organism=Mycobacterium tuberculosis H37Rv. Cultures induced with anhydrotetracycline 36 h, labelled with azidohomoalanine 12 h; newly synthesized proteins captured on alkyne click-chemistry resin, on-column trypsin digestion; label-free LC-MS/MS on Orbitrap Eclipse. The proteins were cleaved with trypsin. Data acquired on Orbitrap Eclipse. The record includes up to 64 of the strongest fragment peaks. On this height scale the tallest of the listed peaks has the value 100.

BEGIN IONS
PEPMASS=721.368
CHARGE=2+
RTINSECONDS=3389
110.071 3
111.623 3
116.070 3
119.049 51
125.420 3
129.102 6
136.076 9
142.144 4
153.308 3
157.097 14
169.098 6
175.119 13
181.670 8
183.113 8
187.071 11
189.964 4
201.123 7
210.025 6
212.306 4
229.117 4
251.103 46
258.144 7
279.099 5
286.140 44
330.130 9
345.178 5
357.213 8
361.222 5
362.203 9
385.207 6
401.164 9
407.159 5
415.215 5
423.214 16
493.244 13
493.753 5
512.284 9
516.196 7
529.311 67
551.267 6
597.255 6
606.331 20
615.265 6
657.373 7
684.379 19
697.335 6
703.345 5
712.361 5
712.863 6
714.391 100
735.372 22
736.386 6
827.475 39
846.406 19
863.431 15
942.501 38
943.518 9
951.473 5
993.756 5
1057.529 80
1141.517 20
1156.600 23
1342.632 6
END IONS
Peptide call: VGEVDDIGQPASVR, probability 99%
PTMs: none
Molecular formula: C60H100N18O23
Calculated mass: 1440.7209 Da
Share of listed intensity explained: 58%
From protein: Possible bifunctional enzyme long-chain acyl-CoA synthase and lipase (Rv1683, O33185)
Organism: Mycobacterium tuberculosis
Observed mass: 1440.721 Da
Specificity: one end was not made by the enzyme
Order not fixed by the main ion series: V1-G2, P10-A11, S12-V13
Fragment assignments: {"129.102": "a2", "157.097": "b2", "169.098": "int PA", "175.119": "y1", "187.071": "int GE", "201.123": "int EV-CO", "229.117": "int EV", "258.144": "a3", "286.140": "b3", "330.130": "int VDD", "357.213": "a4", "361.222": "y3", "385.207": "b4", "401.164": "int GEVD", "512.284": "y5-NH3", "529.311": "y5", "597.255": "b6-H2O", "615.265": "b6", "657.373": "y6", "712.361": "parent-H2O²⁺", "712.863": "parent-NH3²⁺", "714.391": "y7", "827.475": "y8", "942.501": "y9", "1057.529": "y10", "1156.600": "y11"}